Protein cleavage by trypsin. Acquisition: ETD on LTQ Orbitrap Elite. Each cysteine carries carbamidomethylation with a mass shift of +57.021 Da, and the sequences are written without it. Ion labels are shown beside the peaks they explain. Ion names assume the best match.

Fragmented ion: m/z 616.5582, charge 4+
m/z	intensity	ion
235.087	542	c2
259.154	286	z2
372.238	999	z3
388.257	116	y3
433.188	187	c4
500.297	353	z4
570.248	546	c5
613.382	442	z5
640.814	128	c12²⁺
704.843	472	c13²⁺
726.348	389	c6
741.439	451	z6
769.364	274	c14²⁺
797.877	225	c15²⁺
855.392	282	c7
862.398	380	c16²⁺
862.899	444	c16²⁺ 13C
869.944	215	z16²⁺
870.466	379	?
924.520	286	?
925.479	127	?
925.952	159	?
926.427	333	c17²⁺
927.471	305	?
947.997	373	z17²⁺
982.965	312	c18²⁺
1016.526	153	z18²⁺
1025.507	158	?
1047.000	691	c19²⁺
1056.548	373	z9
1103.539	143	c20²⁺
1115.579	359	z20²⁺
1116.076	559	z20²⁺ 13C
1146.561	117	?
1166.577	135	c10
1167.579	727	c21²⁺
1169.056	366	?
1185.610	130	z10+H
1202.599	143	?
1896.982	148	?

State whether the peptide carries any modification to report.
No reportable modification.

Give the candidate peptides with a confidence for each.
1. GCTPHRELPTGGQEGEQLQLQK (0.99)

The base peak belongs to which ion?
The signal at m/z 372.238 is annotated z3: the last 3 residues (LQK), charge 1+.